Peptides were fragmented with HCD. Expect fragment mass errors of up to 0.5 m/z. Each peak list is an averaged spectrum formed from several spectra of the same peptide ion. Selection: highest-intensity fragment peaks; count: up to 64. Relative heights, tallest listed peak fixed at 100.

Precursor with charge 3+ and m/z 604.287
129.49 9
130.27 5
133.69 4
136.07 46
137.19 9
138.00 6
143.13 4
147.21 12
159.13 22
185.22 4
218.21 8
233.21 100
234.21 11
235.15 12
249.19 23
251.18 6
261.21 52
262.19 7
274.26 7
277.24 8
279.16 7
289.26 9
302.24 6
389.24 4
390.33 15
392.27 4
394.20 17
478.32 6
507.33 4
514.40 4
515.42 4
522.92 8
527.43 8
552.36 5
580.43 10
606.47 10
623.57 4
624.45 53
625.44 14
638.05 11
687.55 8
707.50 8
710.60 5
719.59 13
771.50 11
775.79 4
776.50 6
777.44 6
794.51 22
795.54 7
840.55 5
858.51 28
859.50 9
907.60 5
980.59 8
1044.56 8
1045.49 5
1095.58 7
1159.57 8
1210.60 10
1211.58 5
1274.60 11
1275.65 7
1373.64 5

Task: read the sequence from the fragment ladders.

With a charge of 3+, the precursor at m/z 604.287 amounts to 1809.839 Da as a neutral molecule.

For the y series, read from the C-terminus and start from water plus a proton (19.018):
y1 147.21: +128.19 = K/Q
y2 218.21: +71.00 = A
y3 289.26: +71.05 = A
y4 390.33: +101.07 = T
y5 527.43: +137.10 = H
y6 624.45: +97.02 = P
y7 771.50: +147.05 = perhaps F, or M(+15.99)
y8 858.51: +87.01 = S
y9 1044.56: +186.05 = W
y10 1159.57: +115.01 = D
y11 1274.60: +115.03 = D
Last y ion to whole peptide (MH+): 536.25 = a gap that this step does not resolve

Together the steps give {536.25}DDWS{147.05}PHTAA(K/Q), with each open stretch written as its mass.

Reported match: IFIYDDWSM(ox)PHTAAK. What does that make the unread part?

536.25: IFIY, 536.300 by calculation
147.05: M(ox), 147.035 by calculation
Total: 1809.840 Da calculated, 1809.839 Da from the precursor.

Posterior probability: 0.99
Fragment ions:
136.07 imm. Y
147.21 y1
159.13 imm. W
218.21 y2
233.21 a2
261.21 b2
289.26 y3
390.33 y4
522.92 y9^2
527.43 y5
580.43 y10^2
606.47 y6-18
624.45 y6
625.44 y6 iso1
638.05 y11^2
719.59 y12^2
771.50 y7
775.79 y13^2
858.51 y8
859.50 y8 iso1
1044.56 y9
1045.49 y9 iso1
1159.57 y10
1274.60 y11
1275.65 y11 iso1